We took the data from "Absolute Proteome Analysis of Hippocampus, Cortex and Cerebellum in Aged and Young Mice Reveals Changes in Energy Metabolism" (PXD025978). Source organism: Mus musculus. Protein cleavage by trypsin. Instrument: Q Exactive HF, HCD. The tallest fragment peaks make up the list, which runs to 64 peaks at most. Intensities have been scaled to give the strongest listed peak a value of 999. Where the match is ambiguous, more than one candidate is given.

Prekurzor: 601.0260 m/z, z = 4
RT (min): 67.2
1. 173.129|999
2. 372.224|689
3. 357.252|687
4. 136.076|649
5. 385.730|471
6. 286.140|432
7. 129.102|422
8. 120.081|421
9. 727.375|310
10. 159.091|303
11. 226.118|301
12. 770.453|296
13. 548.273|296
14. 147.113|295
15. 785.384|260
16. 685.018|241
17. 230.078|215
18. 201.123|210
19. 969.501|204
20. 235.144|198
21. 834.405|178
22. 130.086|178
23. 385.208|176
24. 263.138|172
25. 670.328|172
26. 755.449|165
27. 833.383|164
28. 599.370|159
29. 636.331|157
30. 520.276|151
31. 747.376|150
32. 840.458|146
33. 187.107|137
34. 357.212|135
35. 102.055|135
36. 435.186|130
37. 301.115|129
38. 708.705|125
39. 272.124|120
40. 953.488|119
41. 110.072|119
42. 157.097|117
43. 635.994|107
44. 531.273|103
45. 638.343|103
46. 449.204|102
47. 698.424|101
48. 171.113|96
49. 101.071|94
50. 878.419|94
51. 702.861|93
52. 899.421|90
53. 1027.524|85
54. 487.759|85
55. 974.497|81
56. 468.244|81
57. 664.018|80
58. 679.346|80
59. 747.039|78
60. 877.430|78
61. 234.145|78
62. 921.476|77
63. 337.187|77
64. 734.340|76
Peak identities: a2 (173.129); y7^2 (385.730); y1-H2O (129.102); imm(F) (120.081); imm(W) (159.091); y7 (770.453); y1 (147.113); b2 (201.123); y15^2 (834.405); y1-NH3 (130.086); imm(E) (102.055); imm(H) (110.072)
Assignment: TVCDWETGHEPFNDPALRGEK 60%
Neutral mass: 2400.075 Da
Further peaks fit a co-eluting peptide: LGDVYVNDAFGTAHRAHSSM[+15.9949]VGVNLPQK, 5+, precursor 600.70. Ions: b2 (171.113); b3 (286.140); y3 (372.224); b4 (385.208); b5 (548.273); y6 (698.424)